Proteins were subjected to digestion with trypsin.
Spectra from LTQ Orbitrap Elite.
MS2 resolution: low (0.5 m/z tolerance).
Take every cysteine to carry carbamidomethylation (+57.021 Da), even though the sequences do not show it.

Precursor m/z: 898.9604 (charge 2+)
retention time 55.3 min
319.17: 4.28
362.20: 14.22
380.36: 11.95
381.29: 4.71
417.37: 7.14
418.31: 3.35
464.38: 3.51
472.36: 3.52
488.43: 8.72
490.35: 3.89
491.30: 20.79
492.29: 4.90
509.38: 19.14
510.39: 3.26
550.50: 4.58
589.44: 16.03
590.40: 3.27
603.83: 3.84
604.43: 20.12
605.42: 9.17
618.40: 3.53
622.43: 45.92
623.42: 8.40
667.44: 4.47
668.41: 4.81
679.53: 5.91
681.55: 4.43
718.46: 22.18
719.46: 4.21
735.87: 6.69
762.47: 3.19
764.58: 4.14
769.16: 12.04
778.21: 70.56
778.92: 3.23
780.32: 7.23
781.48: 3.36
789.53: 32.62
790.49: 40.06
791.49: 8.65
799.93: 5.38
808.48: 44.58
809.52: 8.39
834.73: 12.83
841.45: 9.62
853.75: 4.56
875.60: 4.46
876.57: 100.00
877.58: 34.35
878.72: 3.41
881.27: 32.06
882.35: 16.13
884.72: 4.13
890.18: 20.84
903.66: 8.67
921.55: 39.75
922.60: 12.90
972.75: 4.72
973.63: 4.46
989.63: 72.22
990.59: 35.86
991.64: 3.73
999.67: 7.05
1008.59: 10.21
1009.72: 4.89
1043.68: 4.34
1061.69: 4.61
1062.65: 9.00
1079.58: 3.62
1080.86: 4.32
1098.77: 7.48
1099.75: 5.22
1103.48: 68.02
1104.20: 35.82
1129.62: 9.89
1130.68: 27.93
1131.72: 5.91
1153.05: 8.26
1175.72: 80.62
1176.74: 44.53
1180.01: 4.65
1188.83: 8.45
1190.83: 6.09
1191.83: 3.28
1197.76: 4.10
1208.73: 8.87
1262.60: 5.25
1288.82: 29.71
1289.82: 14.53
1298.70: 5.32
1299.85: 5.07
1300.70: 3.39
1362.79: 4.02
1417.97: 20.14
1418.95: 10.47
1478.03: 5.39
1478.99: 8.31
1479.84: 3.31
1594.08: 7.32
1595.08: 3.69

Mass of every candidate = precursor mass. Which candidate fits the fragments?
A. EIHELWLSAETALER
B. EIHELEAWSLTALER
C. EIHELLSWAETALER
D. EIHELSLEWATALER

Answer: A (EIHELWLSAETALER).

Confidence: 99%
Fragment assignments:
b3-H2O 362.20
b3 380.36
y3 417.37
y4 488.43
b4-H2O 491.30
b4 509.38
b4+i 510.39
y5 589.44
y5+i 590.40
b5-H2O 604.43
b5-H2O+i 605.42
b5 622.43
b5+i 623.42
y6 718.46
y6+i 719.46
y13-H2O^2 769.16
y13^2 778.21
y7 789.53
b6-H2O 790.49
b6-H2O+i 791.49
b6 808.48
b6+i 809.52
y14^2 834.73
y8 876.57
y8+i 877.58
p-H2O^2 890.18
b7-H2O 903.66
b7 921.55
b7+i 922.60
y9 989.63
y9+i 990.59
b8 1008.59
b8+i 1009.72
b9-H2O 1061.69
b9 1079.58
y10 1175.72
y10+i 1176.74
b10-H2O 1190.83
b10-H2O+i 1191.83
b10 1208.73
y11 1288.82
y11+i 1289.82
b12-H2O 1362.79
y12 1417.97
y12+i 1418.95